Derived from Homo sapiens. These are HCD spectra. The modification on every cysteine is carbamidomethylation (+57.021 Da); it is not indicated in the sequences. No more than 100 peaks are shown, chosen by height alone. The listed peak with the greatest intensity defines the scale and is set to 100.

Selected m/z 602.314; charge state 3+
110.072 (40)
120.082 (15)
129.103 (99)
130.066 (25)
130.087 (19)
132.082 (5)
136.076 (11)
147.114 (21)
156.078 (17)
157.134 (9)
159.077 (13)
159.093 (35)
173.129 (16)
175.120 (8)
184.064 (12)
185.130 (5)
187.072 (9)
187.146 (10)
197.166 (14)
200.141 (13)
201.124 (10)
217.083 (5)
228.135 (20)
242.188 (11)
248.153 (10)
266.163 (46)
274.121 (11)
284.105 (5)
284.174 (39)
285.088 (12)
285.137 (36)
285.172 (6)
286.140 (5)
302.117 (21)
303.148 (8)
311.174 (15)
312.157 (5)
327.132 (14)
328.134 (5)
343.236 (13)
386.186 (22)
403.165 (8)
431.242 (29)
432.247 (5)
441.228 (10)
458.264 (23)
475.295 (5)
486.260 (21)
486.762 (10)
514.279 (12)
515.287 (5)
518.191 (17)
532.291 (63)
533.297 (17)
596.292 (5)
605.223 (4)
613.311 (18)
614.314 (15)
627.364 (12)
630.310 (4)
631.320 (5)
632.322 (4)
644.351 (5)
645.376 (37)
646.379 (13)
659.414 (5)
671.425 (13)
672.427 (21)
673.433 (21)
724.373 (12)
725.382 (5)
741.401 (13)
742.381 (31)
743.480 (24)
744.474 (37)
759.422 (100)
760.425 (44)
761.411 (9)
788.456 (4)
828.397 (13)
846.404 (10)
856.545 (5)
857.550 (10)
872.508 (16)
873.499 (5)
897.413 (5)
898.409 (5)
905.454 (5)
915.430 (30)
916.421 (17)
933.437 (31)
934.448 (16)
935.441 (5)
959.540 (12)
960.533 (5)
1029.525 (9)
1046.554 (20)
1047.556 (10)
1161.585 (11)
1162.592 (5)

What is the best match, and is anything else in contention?
KITDWDSSINLTFHK [very high]

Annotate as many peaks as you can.
H immonium = 110.072 | F immonium = 120.082 | y1-H2O = 129.103 | y1-NH3 = 130.087 | y1 = 147.114 | W immonium = 159.093 | internal SI-CO = 173.129 | internal IN-CO = 200.141 | internal SI = 201.124 | internal TD = 217.083 | internal IN = 228.135 | b2 = 242.188 | y2-H2O = 266.163 | internal DW-CO = 274.121 | y2 = 284.174 | internal FH = 285.137 | internal FH M+1 = 286.140 | internal DW = 302.117 | b3 = 343.236 | internal TFH = 386.186 | internal TDW = 403.165 | y3 = 431.242 | y3 M+1 = 432.247 | b4 = 458.264 | y4-H2O = 514.279 | y4-H2O M+1 = 515.287 | internal TDWD = 518.191 | y4 = 532.291 | y4 M+1 = 533.297 | y5-H2O = 627.364 | b5 = 644.351 | y5 = 645.376 | y5 M+1 = 646.379 | y6 = 759.422 | y6 M+1 = 760.425 | b7-H2O = 828.397 | b7 = 846.404 | y7 = 872.508 | b8-H2O = 915.430 | b8 = 933.437 | b8 M+1 = 934.448 | y8 = 959.540